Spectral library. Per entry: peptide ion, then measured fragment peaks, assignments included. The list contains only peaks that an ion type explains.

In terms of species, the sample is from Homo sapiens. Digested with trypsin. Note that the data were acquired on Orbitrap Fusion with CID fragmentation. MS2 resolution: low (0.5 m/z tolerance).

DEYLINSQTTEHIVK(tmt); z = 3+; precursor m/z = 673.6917
(363.34 | 191) = y4++
(376.19 | 241) = y1
(408.06 | 311) = b3
(475.20 | 174) = y2
(521.10 | 402) = b4
(592.43 | 622) = y13+++
(634.26 | 417) = b5
(635.33 | 169) = b5 M+1
(636.41 | 325) = y9++
(667.78 | 277) = parent-H2O+++
(693.35 | 999) = y10++
(725.48 | 168) = y4
(748.21 | 150) = b6
(749.89 | 826) = y11++
(772.82 | 161) = b13++
(806.41 | 297) = y12++
(888.04 | 157) = y13++
(1064.56 | 151) = b9
Assignment confidence: 99%

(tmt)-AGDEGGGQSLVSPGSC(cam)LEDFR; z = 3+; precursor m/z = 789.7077
(322.12 | 128) = y2
(437.10 | 91) = y3
(473.21 | 56) = b3
(540.90 | 542) = y9++
(551.39 | 502) = b10++
(566.14 | 81) = y4
(584.43 | 689) = y10++
(600.92 | 999) = b11++
(634.22 | 111) = y11++
(635.44 | 133) = b12-H2O++
(644.58 | 698) = b12++
(716.33 | 70) = b6
(773.44 | 65) = b7
(839.29 | 93) = y6
(901.51 | 151) = b17++ or b8
(926.41 | 75) = y7
(970.34 | 179) = b9-H2O
(983.44 | 80) = y8
(984.45 | 55) = y8 M+1
(988.39 | 101) = b9
(989.49 | 57) = b9 M+1
(1080.39 | 550) = y9
(1081.43 | 423) = y9 M+1
(1097.20 | 135) = b20++
(1101.45 | 203) = b10
(1102.59 | 138) = b10 M+1
(1167.47 | 751) = y10
(1168.45 | 620) = y10 M+1
(1200.58 | 324) = b11
(1266.54 | 163) = y11
(1267.55 | 160) = y11 M+1
(1287.58 | 214) = b12
Assignment confidence: 99%

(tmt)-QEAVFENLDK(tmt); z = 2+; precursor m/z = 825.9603
(330.09 | 112) = a1
(358.10 | 174) = b1
(376.26 | 616) = y1
(487.33 | 269) = b2
(491.30 | 174) = y2
(558.14 | 300) = b3
(604.30 | 104) = y3
(657.35 | 403) = b4
(718.43 | 249) = y4
(787.38 | 100) = b5-NH3
(804.33 | 299) = b5
(817.06 | 435) = parent-H2O++
(830.40 | 123) = y5-NH3
(847.32 | 198) = y5
(933.52 | 288) = b6
(994.48 | 448) = y6
(1047.48 | 150) = b7
(1093.60 | 307) = y7
(1160.64 | 190) = b8
(1164.57 | 345) = y8
(1275.58 | 999) = b9
(1293.64 | 309) = y9
Assignment confidence: 99%

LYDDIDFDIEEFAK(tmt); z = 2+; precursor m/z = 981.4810
(376.29 | 599) = y1
(447.20 | 600) = y2
(507.02 | 339) = b4
(594.32 | 632) = y3
(620.30 | 258) = b5
(723.17 | 372) = y4
(735.13 | 378) = b6
(834.39 | 269) = y5-H2O or y12-H2O++
(852.46 | 820) = y5
(965.43 | 562) = y6
(997.37 | 381) = b8
(1080.55 | 650) = y7
(1092.51 | 274) = b9-H2O
(1110.60 | 430) = b9
(1221.45 | 279) = b10-H2O
(1227.51 | 463) = y8
(1239.51 | 466) = b10
(1325.67 | 282) = y9-NH3
(1342.60 | 999) = y9
(1368.53 | 425) = b11
(1369.67 | 287) = b11 M+1
(1515.50 | 404) = b12
(1586.69 | 692) = b13
(1587.80 | 264) = b13 M+1
Assignment confidence: 99%

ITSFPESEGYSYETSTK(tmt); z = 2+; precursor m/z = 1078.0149
(376.17 | 100) = y1
(477.31 | 117) = y2
(564.42 | 134) = y3
(665.31 | 163) = y4
(734.40 | 61) = a7
(740.94 | 69) = y11++
(794.40 | 189) = y5
(844.93 | 133) = y13-H2O++
(853.90 | 999) = y13++
(873.36 | 109) = b8-H2O
(891.30 | 73) = b8
(927.30 | 332) = y14++
(957.52 | 208) = y6
(958.58 | 73) = y6 M+1
(970.98 | 229) = y15++
(1044.50 | 420) = y7
(1045.67 | 126) = y7 M+1
(1093.47 | 93) = b10-H2O
(1111.40 | 97) = b10
(1207.57 | 175) = y8
(1264.54 | 599) = y9
(1361.68 | 74) = b12
(1393.65 | 184) = y10
(1394.58 | 70) = y10 M+1
(1472.58 | 78) = b13-H2O
(1480.59 | 248) = y11
(1481.63 | 61) = y11 M+1
(1609.65 | 85) = y12
(1688.74 | 65) = y13-H2O
(1706.71 | 539) = y13
(1707.61 | 109) = y13 M+1
Assignment confidence: 99%

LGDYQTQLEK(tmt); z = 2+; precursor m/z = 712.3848
(286.13 | 151) = b3
(376.18 | 843) = y1
(449.10 | 168) = b4
(505.27 | 999) = y2
(569.73 | 934) = y7++
(577.13 | 342) = b5
(618.38 | 957) = y3
(678.25 | 204) = b6
(703.36 | 959) = parent-H2O++
(746.39 | 517) = y4
(788.26 | 164) = b7-H2O
(789.22 | 187) = b7-NH3
(806.27 | 388) = b7
(807.21 | 146) = b7 M+1
(847.41 | 955) = y5
(848.53 | 165) = y5 M+1
(901.32 | 226) = b8-H2O
(919.44 | 391) = b8
(975.59 | 332) = y6
(1048.37 | 488) = b9
(1138.55 | 809) = y7
Assignment confidence: 99%